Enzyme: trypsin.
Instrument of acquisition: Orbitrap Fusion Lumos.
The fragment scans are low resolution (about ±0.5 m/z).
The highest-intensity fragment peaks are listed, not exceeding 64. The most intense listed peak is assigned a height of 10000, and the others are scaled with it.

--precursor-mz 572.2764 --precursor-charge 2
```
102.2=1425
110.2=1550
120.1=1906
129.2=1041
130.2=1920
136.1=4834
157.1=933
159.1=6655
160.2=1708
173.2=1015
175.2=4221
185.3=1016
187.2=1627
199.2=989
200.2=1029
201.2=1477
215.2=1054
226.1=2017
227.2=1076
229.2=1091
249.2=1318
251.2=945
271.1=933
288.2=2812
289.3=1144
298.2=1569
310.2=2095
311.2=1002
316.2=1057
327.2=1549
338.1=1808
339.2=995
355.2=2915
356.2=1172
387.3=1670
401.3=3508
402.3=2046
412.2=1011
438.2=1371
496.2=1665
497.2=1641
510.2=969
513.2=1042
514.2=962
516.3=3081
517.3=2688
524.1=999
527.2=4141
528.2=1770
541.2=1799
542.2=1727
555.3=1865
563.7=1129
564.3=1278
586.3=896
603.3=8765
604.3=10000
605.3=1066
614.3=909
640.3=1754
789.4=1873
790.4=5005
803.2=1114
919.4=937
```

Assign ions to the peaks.
| m/z | ion |
|---|---|
| 157.1 | y1-H2O |
| 159.1 | Imm-W |
| 175.2 | y1 |
| 226.1 | b2 |
| 288.2 | y2 |
| 327.2 | a3 |
| 338.1 | b3-NH3 |
| 355.2 | b3 |
| 401.3 | y3 |
| 516.3 | y4 |
| 541.2 | b4 |
| 586.3 | y5-NH3 |
| 603.3 | y5 |
| 789.4 | y6 |

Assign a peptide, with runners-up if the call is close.
(pyro)-QNEWSDLLR
How sure: secure, 99%

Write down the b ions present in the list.
b2, b3 and b4.